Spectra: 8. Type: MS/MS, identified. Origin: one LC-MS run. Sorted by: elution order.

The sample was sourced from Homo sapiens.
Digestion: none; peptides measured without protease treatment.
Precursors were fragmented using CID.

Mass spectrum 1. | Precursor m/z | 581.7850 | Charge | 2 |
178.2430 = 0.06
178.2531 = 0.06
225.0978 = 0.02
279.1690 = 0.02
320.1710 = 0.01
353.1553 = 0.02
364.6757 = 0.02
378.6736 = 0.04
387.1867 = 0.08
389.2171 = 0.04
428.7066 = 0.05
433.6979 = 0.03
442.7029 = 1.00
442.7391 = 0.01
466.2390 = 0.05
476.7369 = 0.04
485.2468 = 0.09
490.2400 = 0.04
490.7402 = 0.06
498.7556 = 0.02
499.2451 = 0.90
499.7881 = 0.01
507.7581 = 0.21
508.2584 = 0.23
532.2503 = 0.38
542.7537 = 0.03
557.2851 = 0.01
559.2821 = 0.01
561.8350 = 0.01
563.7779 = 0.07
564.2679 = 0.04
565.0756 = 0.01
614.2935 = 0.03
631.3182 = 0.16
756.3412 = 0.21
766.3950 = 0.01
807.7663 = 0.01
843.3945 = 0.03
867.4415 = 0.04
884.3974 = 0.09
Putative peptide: RYPDSHQLF (confident, 99%)
Formula: C53H75N15O15
Precursor error: -1.1 ppm
Share of listed intensity explained: 72%
Bond coverage: 5 of 8
Precursor neutral mass: 1161.555 Da
Peaks accounted for: y2 (279.1690), y5 (631.3182), y7 (843.3945), b2 (320.1710), b4 (532.2503), b6 (756.3412), b6++ (378.6736), b7 (884.3974), b7++ (442.7029), b8++ (499.2451), y3-H2O (389.2171), y5-NH3 (614.2935), b7-H2O++ (433.6979), b8-H2O++ (490.2400), int SH (225.0978), int SHQ (353.1553), int SHQL (466.2390)

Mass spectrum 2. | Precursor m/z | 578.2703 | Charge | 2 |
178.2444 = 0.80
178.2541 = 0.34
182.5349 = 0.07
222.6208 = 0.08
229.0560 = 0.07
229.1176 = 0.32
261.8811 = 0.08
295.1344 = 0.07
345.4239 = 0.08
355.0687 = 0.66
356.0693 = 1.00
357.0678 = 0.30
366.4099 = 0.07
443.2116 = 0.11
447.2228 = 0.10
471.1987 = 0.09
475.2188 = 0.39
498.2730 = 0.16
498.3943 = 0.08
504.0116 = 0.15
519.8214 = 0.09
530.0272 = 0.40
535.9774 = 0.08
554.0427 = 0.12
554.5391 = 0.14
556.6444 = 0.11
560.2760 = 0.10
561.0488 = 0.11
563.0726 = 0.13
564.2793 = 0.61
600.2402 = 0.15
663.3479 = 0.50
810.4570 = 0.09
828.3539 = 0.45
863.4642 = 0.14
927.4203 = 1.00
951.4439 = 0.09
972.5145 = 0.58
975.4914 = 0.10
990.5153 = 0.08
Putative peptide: VEVDLEHEW (confident, 99%)
Formula: C52H74N12O18
Precursor error: +1.4 ppm
Share of listed intensity explained: 22%
Bond coverage: 6 of 8
Precursor neutral mass: 1154.526 Da
Peaks accounted for: y3 (471.1987), y4 (600.2402), y6 (828.3539), y7 (927.4203), b2 (229.1176), b4 (443.2116), b8 (951.4439)

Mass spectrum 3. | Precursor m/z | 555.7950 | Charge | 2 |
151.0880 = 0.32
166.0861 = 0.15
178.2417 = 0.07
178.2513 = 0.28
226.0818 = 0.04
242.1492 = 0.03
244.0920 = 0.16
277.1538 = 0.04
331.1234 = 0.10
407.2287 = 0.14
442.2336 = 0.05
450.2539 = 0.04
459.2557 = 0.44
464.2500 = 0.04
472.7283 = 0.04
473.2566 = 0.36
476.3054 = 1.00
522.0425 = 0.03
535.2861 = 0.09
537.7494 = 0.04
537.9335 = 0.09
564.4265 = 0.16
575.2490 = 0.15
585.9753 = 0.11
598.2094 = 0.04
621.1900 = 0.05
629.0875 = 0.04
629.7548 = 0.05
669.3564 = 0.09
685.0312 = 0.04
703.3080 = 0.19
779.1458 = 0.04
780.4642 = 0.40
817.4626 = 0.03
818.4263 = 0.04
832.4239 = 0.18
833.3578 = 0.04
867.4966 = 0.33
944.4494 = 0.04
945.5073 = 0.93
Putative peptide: NESPLKYLF (confident, 99%)
Formula: C53H79N11O15
Precursor error: -0.2 ppm
Share of listed intensity explained: 44%
Bond coverage: 5 of 8
Precursor neutral mass: 1109.575 Da
Peaks accounted for: y1 (166.0861), y3 (442.2336), y6 (780.4642), y7 (867.4966), b2 (244.0920), b3 (331.1234), b6 (669.3564), b7 (832.4239), b8 (945.5073), b8++ (473.2566), y4-NH3++ (277.1538), b2-H2O (226.0818), b8-H2O++ (464.2500)

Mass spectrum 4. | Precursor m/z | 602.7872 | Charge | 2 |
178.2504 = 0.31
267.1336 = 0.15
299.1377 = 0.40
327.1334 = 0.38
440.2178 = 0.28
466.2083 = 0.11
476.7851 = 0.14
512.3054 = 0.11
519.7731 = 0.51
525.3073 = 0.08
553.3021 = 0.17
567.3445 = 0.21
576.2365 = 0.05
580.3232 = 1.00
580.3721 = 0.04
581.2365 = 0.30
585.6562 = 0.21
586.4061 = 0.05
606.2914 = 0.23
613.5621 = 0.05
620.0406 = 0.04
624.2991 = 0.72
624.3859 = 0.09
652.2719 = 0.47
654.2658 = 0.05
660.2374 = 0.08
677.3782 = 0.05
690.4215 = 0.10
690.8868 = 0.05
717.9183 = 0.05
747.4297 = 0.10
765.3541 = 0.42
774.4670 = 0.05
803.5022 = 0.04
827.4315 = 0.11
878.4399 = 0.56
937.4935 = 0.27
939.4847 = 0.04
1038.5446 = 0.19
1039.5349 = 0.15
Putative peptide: YYLLADYHF (confident, 99%)
Formula: C61H77N11O15
Precursor error: -0.2 ppm
Share of listed intensity explained: 38%
Bond coverage: 5 of 8
Precursor neutral mass: 1203.560 Da
Peaks accounted for: y3 (466.2083), y4 (581.2365), y5 (652.2719), y6 (765.3541), y7 (878.4399), b2 (327.1334), b3 (440.2178), b4 (553.3021), a2 (299.1377), a4 (525.3073)
Likely also present: RYFLPPYTF [z=2] - y2 (267.1336), b4 (580.3232), y5 (624.2991), b5 (677.3782), b7 (937.4935), b8 (1038.5446)

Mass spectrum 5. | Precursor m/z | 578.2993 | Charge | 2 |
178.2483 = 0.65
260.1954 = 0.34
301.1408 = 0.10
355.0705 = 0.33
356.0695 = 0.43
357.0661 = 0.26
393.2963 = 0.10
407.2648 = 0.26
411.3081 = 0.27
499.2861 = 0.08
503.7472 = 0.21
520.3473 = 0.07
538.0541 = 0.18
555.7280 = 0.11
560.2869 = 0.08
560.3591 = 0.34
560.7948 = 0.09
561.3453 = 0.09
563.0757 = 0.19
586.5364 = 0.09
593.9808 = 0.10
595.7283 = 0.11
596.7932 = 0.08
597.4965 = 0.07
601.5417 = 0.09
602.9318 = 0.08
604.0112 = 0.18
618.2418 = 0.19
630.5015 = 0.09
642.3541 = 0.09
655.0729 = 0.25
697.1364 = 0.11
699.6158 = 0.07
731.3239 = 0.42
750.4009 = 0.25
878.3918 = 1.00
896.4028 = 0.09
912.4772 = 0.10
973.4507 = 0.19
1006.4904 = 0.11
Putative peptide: EYIDDLFKL (confident, 99%)
Formula: C55H82N10O17
Precursor error: -1.6 ppm
Share of listed intensity explained: 37%
Bond coverage: 4 of 8
Precursor neutral mass: 1154.584 Da
Peaks accounted for: y2 (260.1954), y3 (407.2648), y4 (520.3473), y6 (750.4009), b7 (896.4028), b5-H2O (618.2418), b6-H2O (731.3239), b7-H2O (878.3918), b8-H2O (1006.4904), b8-H2O++ (503.7472)

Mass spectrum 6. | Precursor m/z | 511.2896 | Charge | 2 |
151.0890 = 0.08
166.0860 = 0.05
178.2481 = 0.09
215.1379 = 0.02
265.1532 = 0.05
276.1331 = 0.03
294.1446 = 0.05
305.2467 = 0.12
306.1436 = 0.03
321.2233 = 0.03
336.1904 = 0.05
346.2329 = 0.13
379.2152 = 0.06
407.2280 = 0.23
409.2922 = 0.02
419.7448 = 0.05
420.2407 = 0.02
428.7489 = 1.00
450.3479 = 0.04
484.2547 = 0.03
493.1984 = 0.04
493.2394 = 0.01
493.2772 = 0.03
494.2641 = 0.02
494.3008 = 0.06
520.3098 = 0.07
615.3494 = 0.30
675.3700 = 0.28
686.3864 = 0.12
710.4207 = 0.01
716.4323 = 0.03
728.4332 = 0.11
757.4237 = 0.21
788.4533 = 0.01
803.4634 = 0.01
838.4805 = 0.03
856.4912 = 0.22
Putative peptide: AFSPVLLQF (confident, 99%)
Formula: C51H76N10O12
Precursor error: +0.2 ppm
Share of listed intensity explained: 32%
Bond coverage: 6 of 8
Precursor neutral mass: 1020.565 Da
Peaks accounted for: y1 (166.0860), y2 (294.1446), y3 (407.2280), y4 (520.3098), y6 (716.4323), y7 (803.4634), b3 (306.1436), b6 (615.3494), b7 (728.4332), b8 (856.4912), y2-H2O (276.1331), b5-H2O (484.2547), b7-H2O (710.4207), b8-H2O (838.4805)

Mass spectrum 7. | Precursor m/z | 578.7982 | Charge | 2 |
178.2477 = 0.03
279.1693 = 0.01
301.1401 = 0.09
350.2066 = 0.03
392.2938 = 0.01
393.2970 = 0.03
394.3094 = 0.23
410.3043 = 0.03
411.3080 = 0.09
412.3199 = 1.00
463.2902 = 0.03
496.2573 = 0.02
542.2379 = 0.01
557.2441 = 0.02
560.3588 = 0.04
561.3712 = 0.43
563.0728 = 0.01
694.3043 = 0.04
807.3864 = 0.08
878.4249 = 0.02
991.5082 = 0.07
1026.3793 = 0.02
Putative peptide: SYSQDLIALF (probable, 90%)
Formula: C54H81N11O17
Precursor error: +0.6 ppm
Share of listed intensity explained: 12%
Bond coverage: 4 of 9
Precursor neutral mass: 1155.582 Da
Peaks accounted for: y2 (279.1693), y3 (350.2066), y4 (463.2902), b6 (694.3043), b7 (807.3864), b8 (878.4249), b9 (991.5082)

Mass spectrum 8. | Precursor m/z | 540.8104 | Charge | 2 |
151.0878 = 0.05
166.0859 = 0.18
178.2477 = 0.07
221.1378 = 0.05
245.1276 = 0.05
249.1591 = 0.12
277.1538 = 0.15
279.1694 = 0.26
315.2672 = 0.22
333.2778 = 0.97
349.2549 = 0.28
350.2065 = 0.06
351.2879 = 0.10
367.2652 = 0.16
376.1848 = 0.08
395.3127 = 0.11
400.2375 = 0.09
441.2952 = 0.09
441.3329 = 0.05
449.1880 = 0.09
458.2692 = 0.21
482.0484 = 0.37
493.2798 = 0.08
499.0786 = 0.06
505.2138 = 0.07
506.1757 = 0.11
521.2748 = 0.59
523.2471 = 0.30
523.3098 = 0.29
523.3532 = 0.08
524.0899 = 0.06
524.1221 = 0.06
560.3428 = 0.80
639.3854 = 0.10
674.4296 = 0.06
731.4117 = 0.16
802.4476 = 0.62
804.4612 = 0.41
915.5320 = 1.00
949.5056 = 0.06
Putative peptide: LYPFPLALF (confident, 99%)
Formula: C58H81N9O11
Precursor error: +0.6 ppm
Share of listed intensity explained: 52%
Bond coverage: 5 of 8
Precursor neutral mass: 1079.606 Da
Peaks accounted for: y1 (166.0859), y2 (279.1694), y3 (350.2065), y5 (560.3428), y7 (804.4612), b2 (277.1538), b4 (521.2748), b6 (731.4117), b7 (802.4476), b8 (915.5320), a2 (249.1591), a4 (493.2798), int PF (245.1276), int PFPLAL (639.3854)